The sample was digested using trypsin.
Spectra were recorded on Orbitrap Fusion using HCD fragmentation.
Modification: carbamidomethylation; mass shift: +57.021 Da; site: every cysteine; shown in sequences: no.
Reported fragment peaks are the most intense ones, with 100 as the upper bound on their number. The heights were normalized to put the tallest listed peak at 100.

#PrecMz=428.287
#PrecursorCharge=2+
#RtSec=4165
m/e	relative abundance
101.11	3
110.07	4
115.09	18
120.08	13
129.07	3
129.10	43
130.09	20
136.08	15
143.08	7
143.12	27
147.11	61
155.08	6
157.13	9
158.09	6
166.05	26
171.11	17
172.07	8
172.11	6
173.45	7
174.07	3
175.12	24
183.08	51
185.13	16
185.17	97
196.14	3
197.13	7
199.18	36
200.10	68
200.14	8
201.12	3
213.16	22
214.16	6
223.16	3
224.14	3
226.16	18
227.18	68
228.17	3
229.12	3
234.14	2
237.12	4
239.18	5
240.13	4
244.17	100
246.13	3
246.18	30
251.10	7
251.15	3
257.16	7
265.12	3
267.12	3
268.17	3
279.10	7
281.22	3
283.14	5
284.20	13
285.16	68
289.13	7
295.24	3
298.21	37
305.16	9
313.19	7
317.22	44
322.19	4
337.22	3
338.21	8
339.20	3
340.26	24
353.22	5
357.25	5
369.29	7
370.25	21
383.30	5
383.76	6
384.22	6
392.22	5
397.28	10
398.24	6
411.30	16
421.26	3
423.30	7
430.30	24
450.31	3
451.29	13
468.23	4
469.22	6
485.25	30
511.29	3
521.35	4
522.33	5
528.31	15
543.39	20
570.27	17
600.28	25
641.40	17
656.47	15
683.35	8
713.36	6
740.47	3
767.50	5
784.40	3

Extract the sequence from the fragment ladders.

The precursor is at m/z 428.287, its charge is 2+, and its neutral mass is 854.559 Da.

From the C-terminus, the y series, with water plus one proton (19.018) as its origin:
y1 147.11: +128.09 = K
y2 246.18: +99.07 = V
y3 317.22: +71.04 = A
y4 430.30: +113.08 = L/I
y5 543.39: +113.09 = L/I
y6 656.47: +113.08 = L/I
MH+ minus the last y ion: 199.10 = a gap, perhaps A + Q

b series from the N-terminal end, starting value H+ (1.007):
b2 200.10: +199.09 = a gap, perhaps A + Q
b3 313.19: +113.09 = L/I

Sequence with mass gaps: {199.09}LLLAVK. L = Leu or Ile.

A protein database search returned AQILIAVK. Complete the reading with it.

AQ weighs 199.096, for the gap of 199.09.
Peptide mass: 854.559 Da (calculated).

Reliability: almost certain
Annotation: 200.10 b2, 147.11 y1, 183.08 b2-NH3, 317.22 y3, 129.10 y1-H2O, 298.21 internal LIA, 246.18 y2, 430.30 y4, 340.26 internal ILI, 130.09 y1-NH3, 543.39 y5, 411.30 internal ILIA, 656.47 y6, 284.20 internal IAV, 397.28 internal LIAV, 313.19 b3, 172.11 a2, 522.33 b5-NH3, 767.50 y7-NH3, 521.35 b5-H2O, 101.11 immonium K, 228.17 y2-H2O
Probably co-isolated: LVIGNIPK/2 at m/z 427.28, with 213.16 b2, 244.17 y2, 357.25 y3, 528.31 y5, 641.40 y6, 740.47 y7